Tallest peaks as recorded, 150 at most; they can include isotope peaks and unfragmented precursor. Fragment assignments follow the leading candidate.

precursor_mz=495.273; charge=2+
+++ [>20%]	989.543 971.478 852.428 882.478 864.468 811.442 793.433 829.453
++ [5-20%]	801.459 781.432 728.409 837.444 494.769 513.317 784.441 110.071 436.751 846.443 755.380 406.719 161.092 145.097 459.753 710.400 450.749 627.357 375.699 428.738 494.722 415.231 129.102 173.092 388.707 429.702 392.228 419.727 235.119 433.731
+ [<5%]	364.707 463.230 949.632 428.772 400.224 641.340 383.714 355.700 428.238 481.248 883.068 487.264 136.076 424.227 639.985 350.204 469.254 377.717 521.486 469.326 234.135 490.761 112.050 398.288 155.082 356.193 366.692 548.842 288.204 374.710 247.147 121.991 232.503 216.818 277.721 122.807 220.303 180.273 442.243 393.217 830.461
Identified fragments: 161.092: y2 | 398.288: b3 | 513.317: b4 | 627.357: b5 | 728.409: b6 | 364.707: b6++ | 829.453: b7 | 415.231: b7++ | 450.749: b8++ | 710.400: b6-H2O | 355.700: b6-H2O++ | 356.193: b6-NH3++ | 811.442: b7-H2O | 406.719: b7-NH3++ | 882.478: b8-H2O | 801.459: a7 | 989.543: prec | 830.461: b7 isotope
Leading candidate: RKLDNTTAA - firm
Mods: none; Molecular formula: C40H72N14O15; Calculated mass: 988.5302 Da; Intensity explained: 40%; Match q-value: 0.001; Source protein: Early endosome antigen 1 (EEA1, Q15075); Protein's organism: Homo sapiens; Neutral mass: 988.531 Da

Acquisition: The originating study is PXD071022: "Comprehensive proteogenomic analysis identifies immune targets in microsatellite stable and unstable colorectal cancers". Source organism: Homo sapiens. Sample details: material: primary tumor tissue (colon); clinical group: colorectal adenocarcinoma; extract: HLA class I peptides (W6/32 immunoprecipitation). Prep note: protease digestion skipped. MS instrument: Orbitrap Ascend.